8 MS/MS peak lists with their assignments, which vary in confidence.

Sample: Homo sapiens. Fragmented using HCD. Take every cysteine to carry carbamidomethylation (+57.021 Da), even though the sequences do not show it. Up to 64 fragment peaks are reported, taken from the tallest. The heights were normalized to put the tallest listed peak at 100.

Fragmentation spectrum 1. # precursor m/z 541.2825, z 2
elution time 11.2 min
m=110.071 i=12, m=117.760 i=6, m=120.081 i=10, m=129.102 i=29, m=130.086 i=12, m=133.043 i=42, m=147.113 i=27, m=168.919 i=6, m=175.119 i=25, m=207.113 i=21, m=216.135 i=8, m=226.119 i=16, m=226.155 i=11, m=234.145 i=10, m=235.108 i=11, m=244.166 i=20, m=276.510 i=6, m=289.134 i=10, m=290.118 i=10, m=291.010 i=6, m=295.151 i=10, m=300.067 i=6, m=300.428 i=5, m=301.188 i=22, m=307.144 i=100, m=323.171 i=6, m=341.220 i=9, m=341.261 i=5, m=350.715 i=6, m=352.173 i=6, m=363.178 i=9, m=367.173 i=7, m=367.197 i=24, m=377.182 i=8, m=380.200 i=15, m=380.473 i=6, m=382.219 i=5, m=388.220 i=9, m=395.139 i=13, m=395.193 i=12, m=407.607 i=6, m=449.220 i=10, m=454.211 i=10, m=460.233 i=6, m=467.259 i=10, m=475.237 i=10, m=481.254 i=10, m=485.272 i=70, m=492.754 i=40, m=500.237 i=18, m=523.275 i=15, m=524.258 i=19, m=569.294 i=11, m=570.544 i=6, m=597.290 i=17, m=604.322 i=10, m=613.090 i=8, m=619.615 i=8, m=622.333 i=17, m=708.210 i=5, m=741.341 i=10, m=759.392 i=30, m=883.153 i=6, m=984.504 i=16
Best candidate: PPQHHPSGPK, probability 0.99
Mods: none
Theoretical neutral mass: 1080.5465 Da
Error: +3.7 ppm
Protein: Sorting nexin-18 (SNX18, Q96RF0)
Organism: Homo sapiens
Observed mass: 1080.550 Da
Stretches of unproven order: P2-Q3
Annotated peaks: 110.071 = immonium H, 129.102 = y1-H2O, 130.086 = y1-NH3, 147.113 = y1, 226.155 = y2-H2O, 244.166 = y2, 301.188 = y3, 323.171 = b3, 363.178 = int(PQH), 380.200 = y7++, 388.220 = y4, 460.233 = b4, 467.259 = y5-H2O, 485.272 = y5, 492.754 = y9++, 500.237 = int(PQHH), 569.294 = a5, 597.290 = b5, 604.322 = y6-H2O, 622.333 = y6, 759.392 = y7, 984.504 = y9

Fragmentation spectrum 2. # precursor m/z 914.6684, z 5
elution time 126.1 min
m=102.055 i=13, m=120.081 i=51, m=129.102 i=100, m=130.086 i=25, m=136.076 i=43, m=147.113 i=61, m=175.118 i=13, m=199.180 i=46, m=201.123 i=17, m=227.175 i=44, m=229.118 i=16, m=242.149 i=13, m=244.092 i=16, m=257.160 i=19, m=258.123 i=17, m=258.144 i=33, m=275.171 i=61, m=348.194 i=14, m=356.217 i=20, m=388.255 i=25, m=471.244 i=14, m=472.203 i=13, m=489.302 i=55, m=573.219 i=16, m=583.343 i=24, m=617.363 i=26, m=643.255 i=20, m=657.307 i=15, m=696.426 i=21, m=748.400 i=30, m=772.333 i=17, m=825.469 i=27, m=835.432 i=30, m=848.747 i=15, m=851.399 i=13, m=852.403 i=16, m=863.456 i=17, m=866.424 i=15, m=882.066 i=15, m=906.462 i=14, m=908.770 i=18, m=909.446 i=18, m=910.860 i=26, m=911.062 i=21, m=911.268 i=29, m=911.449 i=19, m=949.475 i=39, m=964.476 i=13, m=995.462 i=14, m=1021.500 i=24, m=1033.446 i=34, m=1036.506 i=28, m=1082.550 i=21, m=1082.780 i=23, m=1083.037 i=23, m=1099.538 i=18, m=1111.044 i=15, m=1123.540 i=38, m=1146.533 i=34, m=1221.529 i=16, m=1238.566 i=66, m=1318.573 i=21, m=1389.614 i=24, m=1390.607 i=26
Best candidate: [Carbamyl]-NIKVKLEAEIATYRRLLEDGEDFNLGDALDSSNSMQTIQK at M+1, probability 0.85
Mods: carbamylation on the N-terminus
Theoretical neutral mass: 4567.2864 Da
Protein: Keratin, type I cytoskeletal 18 (KRT18, P05783)
Organism: Homo sapiens
Observed mass: 4568.306 Da (M+1 peak)
Stretches of unproven order: N1-L29
Annotated peaks: 102.055 = immonium E, 120.081 = immonium F, 129.102 = y1-H2O, 130.086 = y1-NH3, 136.076 = immonium Y, 147.113 = y1, 199.180 = int(LL-CO), 201.123 = int(LD-CO), 227.175 = int(LL), 229.118 = int(LD), 242.149 = int(IQ), 244.092 = int(GDA), 257.160 = y2-H2O, 258.144 = y2-NH3, 275.171 = y2, 356.217 = int(LLE), 388.255 = y3, 471.244 = int(LLED), 489.302 = y4, 617.363 = y5, 748.400 = y6, 835.432 = y7, 910.860 = parent-H2O^5, 911.062 = parent-NH3^5, 911.268 = parent-NH3^5 isotope, 949.475 = y8, 1036.506 = y9, 1123.540 = y10, 1221.529 = y11-NH3, 1238.566 = y11

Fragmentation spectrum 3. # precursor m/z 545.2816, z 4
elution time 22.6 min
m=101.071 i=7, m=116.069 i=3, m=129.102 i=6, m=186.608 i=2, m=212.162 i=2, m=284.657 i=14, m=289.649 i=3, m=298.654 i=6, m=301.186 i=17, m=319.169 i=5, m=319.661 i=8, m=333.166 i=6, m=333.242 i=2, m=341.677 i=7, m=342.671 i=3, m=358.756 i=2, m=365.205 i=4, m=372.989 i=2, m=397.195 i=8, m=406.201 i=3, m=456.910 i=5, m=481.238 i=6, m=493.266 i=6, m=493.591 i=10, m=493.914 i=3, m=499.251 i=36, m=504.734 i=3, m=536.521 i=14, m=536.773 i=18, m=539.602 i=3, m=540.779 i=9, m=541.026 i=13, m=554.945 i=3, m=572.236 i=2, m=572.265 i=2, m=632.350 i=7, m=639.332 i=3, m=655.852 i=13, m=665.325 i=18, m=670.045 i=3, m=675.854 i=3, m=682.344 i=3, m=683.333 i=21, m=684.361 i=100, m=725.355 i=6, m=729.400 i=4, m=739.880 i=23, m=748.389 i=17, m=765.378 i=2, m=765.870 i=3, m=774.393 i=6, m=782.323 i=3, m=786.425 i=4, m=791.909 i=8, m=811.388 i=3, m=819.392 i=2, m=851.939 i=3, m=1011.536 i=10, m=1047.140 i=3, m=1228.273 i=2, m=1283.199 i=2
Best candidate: KPEGSPSQGGNKPQGPPPHPGK, probability 0.90
Mods: none
Theoretical neutral mass: 2177.0978 Da
Error: -0.2 ppm
Observed mass: 2177.097 Da
Stretches of unproven order: K1-S5, G10-K12, P13-Q14, P17-H19, P20-K22
Annotated peaks: 101.071 = immonium Q, 129.102 = y1-H2O, 289.649 = b6-H2O++, 298.654 = b6++, 301.186 = y3, 333.166 = b7-H2O++, 365.205 = y7++, 397.195 = b8-H2O++, 406.201 = b8++, 481.238 = b5-H2O, 499.251 = b5, 540.779 = parent-H2O++++, 541.026 = parent-NH3++++, 632.350 = y6, 655.852 = y13++, 665.325 = b7-H2O, 675.854 = y14-NH3++, 683.333 = b7, 684.361 = y14++, 725.355 = b15++, 729.400 = y7, 739.880 = y15-NH3++, 748.389 = y15++, 765.378 = b16-NH3++, 786.425 = y8, 791.909 = y16++, 811.388 = b8, 1011.536 = y10

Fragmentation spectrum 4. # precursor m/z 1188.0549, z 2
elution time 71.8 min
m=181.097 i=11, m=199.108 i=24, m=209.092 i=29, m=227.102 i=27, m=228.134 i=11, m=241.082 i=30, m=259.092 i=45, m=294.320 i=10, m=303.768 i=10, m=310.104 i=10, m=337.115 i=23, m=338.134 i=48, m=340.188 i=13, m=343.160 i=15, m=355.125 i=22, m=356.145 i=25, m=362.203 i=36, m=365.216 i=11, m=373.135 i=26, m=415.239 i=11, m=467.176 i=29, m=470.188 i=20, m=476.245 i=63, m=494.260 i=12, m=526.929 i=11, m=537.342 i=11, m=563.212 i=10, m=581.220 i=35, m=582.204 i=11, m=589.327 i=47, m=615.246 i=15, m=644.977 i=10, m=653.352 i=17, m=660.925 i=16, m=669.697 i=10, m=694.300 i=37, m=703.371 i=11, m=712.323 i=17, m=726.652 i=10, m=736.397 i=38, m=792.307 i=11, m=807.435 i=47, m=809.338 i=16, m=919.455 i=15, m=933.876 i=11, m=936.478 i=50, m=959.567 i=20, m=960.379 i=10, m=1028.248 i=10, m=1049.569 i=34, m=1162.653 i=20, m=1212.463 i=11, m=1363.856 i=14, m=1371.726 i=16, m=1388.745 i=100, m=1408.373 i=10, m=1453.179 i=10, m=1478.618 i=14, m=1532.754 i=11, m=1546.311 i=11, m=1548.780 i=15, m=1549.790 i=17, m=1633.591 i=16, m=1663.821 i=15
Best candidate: EPEENLDCPELIEAFLNSQK, probability 0.99
Mods: only the fixed ones
Theoretical neutral mass: 2374.0999 Da
Error: -1.9 ppm
Protein: Chromobox protein homolog 3 (CBX3, Q13185)
Organism: Homo sapiens
Observed mass: 2374.095 Da
Stretches of unproven order: E1-P2, E4-L6, P9-E10, S18-K20
Annotated peaks: 199.108 = a2, 209.092 = b2-H2O, 227.102 = b2, 228.134 = int(NL), 241.082 = int(EE-H2O), 259.092 = int(EE), 338.134 = b3-H2O, 340.188 = int(PEL), 343.160 = int(NLD), 355.125 = int(EEN-H2O), 356.145 = b3, 362.203 = y3, 373.135 = int(EEN), 467.176 = b4-H2O, 470.188 = int(PEEN), 476.245 = y4, 581.220 = b5-H2O, 582.204 = b5-NH3, 589.327 = y5, 653.352 = int(PELIEA), 694.300 = b6-H2O, 712.323 = b6, 736.397 = y6, 807.435 = y7, 809.338 = b7-H2O, 919.455 = y8-NH3, 936.478 = y8, 1049.569 = y9, 1162.653 = y10, 1371.726 = y12-NH3, 1388.745 = y12, 1548.780 = y13, 1549.790 = y13 isotope, 1663.821 = y14

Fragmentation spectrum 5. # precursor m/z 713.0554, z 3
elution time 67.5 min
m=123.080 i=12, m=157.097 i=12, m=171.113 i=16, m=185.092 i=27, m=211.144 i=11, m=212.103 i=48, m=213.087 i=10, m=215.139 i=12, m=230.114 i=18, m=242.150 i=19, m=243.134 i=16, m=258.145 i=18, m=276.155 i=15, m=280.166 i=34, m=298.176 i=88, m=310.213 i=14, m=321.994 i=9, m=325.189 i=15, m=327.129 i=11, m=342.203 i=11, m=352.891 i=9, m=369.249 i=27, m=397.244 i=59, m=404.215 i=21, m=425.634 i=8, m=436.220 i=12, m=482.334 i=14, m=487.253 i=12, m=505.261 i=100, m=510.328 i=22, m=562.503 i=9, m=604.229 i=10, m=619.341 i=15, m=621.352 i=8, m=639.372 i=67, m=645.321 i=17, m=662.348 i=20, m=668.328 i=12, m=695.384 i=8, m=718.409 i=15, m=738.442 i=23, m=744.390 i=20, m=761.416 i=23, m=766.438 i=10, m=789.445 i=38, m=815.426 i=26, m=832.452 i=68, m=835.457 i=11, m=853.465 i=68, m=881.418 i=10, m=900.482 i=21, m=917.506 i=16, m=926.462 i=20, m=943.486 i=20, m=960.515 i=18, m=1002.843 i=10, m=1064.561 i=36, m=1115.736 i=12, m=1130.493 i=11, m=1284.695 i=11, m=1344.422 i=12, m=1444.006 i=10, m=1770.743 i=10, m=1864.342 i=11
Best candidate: SPLVLEVDPNIQAVR[Deamidated]TQEK, probability 0.99
Mods: citrullination on R15
Theoretical neutral mass: 2136.1426 Da
Error: +0.8 ppm
Protein: Keratin, type II cytoskeletal 8 (KRT8, P05787)
Organism: Homo sapiens
Observed mass: 2136.144 Da
Stretches of unproven order: S1-P2, P9-N10, E18-K19
Annotated peaks: 157.097 = a2, 171.113 = int(AV), 185.092 = b2, 211.144 = int(PL), 212.103 = int(PN), 213.087 = int(DP), 215.139 = int(LE-CO), 230.114 = int(TQ), 242.150 = int(IQ), 243.134 = int(LE), 258.145 = y2-H2O, 276.155 = y2, 280.166 = b3-H2O, 298.176 = b3, 310.213 = int(PLV), 325.189 = int(PNI), 327.129 = int(DPN), 342.203 = int(VLE), 369.249 = a4, 397.244 = b4, 404.215 = y3, 482.334 = a5, 487.253 = y4-H2O, 505.261 = y4, 510.328 = b5, 639.372 = b6, 645.321 = y5-NH3, 662.348 = y5, 738.442 = b7, 744.390 = y6-NH3, 761.416 = y6, 815.426 = y7-NH3, 832.452 = y7, 835.457 = b8-H2O, 853.465 = b8, 943.486 = y8-NH3, 960.515 = y8, 1064.561 = b10, 1284.695 = y11

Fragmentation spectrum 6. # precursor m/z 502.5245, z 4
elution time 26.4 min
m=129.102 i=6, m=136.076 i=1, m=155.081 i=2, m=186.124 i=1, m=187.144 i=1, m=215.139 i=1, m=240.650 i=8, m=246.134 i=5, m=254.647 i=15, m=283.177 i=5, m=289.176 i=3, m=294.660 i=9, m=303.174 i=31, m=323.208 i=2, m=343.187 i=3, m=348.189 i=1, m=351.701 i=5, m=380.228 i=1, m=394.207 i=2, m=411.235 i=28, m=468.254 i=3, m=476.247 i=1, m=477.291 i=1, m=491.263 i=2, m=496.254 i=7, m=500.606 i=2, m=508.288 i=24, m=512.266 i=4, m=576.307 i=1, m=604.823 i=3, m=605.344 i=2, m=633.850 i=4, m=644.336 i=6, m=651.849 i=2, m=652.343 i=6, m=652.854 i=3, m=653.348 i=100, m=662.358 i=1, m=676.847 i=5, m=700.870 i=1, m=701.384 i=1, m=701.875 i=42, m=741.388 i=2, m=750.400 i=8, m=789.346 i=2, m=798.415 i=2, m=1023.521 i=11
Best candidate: KPQGPPPPGKPQGPPAQGGSK, probability 0.99
Mods: none
Theoretical neutral mass: 2006.0698 Da
Error: -0.4 ppm
Protein: Basic salivary proline-rich protein 1 (PRB1, P04280)
Organism: Homo sapiens
Observed mass: 2006.069 Da
Stretches of unproven order: K1-G4, P11-Q12, P15-A16, G18-K21
Annotated peaks: 129.102 = y1-H2O, 155.081 = int(GP), 186.124 = int(GK), 246.134 = b5-NH3++, 254.647 = b5++, 283.177 = int(PGK), 294.660 = b6-NH3++, 303.174 = b6++, 343.187 = b7-NH3++, 348.189 = y4, 351.701 = b7++, 380.228 = int(PPGK), 394.207 = b4-NH3, 411.235 = b4, 468.254 = y15+++, 476.247 = y5, 491.263 = b5-NH3, 500.606 = y16+++, 508.288 = b5, 512.266 = y11++, 576.307 = y12++, 604.823 = y13++, 605.344 = b6, 633.850 = b13++, 644.336 = y7, 653.348 = y14++, 701.875 = y15++, 741.388 = y8, 750.400 = y16++, 798.415 = y9, 1023.521 = y11

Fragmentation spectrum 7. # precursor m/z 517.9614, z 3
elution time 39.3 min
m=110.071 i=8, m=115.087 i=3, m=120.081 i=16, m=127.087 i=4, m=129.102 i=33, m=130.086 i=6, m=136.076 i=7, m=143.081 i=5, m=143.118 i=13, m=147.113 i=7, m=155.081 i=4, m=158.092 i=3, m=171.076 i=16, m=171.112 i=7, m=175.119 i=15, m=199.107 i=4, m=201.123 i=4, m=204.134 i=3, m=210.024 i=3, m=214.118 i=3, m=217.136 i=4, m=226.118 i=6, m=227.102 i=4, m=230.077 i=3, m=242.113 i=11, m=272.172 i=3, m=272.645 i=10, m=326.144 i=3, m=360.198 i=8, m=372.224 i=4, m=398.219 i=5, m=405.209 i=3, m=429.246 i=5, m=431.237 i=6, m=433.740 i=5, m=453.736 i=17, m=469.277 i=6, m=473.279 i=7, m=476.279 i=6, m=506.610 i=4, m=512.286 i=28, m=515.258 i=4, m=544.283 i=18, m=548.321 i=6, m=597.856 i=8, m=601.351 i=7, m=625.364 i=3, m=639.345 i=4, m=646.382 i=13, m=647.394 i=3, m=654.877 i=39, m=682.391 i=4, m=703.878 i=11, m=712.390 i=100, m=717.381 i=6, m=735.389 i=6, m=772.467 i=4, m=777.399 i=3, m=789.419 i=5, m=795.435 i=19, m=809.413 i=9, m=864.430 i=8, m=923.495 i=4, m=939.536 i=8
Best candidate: KDNVRPLQQLGQR, probability 0.99
Mods: none
Theoretical neutral mass: 1550.8641 Da
Error: -1.1 ppm
Protein: Carbonic anhydrase 4 (CA4, P22748)
Organism: Homo sapiens
Observed mass: 1550.862 Da
Stretches of unproven order: P6-Q9, G11-Q12
Annotated peaks: 143.118 = int(LG-CO), 158.092 = y1-NH3, 171.076 = b3-NH3++, 171.112 = int(LG), 175.119 = y1, 214.118 = int(NV), 226.118 = b2-H2O, 227.102 = b2-NH3, 230.077 = int(DN), 360.198 = y3, 473.279 = y4, 512.286 = parent-NH3+++, 548.321 = y9++, 597.856 = y10++, 654.877 = y11++, 703.878 = y12-NH3++, 712.390 = y12++, 939.536 = y8

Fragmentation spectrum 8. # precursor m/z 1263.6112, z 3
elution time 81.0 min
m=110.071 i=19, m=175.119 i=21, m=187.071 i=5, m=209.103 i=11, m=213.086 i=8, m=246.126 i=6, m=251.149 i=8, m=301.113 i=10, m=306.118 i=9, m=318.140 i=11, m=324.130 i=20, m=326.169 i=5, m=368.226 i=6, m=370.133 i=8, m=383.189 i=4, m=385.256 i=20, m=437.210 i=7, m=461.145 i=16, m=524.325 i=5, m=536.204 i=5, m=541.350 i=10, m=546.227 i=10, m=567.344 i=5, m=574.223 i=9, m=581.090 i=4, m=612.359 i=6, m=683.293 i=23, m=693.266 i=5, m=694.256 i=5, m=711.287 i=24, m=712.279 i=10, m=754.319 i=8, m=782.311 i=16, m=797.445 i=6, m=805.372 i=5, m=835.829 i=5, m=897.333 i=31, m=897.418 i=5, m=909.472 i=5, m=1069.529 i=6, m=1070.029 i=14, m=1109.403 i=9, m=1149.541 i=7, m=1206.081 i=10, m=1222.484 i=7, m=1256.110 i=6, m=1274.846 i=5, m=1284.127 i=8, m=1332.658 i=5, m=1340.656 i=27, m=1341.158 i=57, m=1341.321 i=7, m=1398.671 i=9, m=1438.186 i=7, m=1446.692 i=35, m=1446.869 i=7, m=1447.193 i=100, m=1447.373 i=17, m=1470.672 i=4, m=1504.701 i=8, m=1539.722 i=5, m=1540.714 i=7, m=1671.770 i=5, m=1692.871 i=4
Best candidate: DAGGCLHADPDLGVLCPTGCQ[Deamidated]LQEALLQQERPIR, probability 0.55; or DAGGCLHADPDLGVLCPTGCQLQ[Deamidated]EALLQQERPIR, probability 0.20
Observed mass: 3787.812 Da
Annotated peaks (top candidate): 110.071 = immonium H, 175.119 = y1, 187.071 = b2, 301.113 = b4, 324.130 = int(HAD), 326.169 = int(PDL), 368.226 = y3-NH3, 383.189 = int(PDLG), 385.256 = y3, 437.210 = int(LHAD), 461.145 = b5, 524.325 = y4-NH3, 541.350 = y4, 546.227 = a6, 574.223 = b6, 612.359 = y10++, 683.293 = a7, 693.266 = b7-H2O, 711.287 = b7, 782.311 = b8, 797.445 = y13++, 897.333 = b9, 909.472 = y7-NH3, 1069.529 = y18++, 1070.029 = y18++ isotope, 1149.541 = y19++, 1284.127 = y22++